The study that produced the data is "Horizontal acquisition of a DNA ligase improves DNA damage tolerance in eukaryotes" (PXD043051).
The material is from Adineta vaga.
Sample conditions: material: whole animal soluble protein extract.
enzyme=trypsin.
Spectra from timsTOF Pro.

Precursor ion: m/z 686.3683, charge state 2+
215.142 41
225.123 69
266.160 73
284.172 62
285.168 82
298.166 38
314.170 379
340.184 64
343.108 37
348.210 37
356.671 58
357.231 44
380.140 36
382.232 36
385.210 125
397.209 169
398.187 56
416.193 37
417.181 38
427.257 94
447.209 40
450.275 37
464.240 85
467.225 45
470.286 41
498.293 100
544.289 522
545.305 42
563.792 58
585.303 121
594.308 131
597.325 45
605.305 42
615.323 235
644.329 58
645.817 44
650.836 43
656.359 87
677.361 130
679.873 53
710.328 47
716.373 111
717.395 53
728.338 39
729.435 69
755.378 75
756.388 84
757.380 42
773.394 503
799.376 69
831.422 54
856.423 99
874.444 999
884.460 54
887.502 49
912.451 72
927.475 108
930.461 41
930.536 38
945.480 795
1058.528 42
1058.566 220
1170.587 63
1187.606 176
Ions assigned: [(284.172, "y2 +HK"), (544.289, "y4 +PY"), (615.323, "y5 +A"), (716.373, "y6 +T"), (773.394, "y7 +G"), (874.444, "y8 +T"), (945.480, "y9 +A"), (1058.566, "y10 +L"), (1187.606, "y11 +E"), (594.308, "y11 2+"), (314.170, "b3 +AIE"), (427.257, "b4 +L"), (498.293, "b5 +A"), (656.359, "b7 +TG"), (266.160, "y2-H2O"), (755.378, "y7-H2O"), (856.423, "y8-H2O"), (927.475, "y9-H2O"), (464.240, "y9-H2O 2+"), (1170.587, "y11-NH3"), (585.303, "y11-H2O 2+"), (677.361, "prec-H2O 2+")]
Likeliest peptide: AIELATGTAPYHK
Estimated confidence: 99%
Not ruled out: nothing close
Modifications: none; Chemical formula: C62H98N16O19; Calculated monoisotopic mass: 1370.7194 Da; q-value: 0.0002; Observed mass: 1370.722 Da; Specificity: one end was not made by the enzyme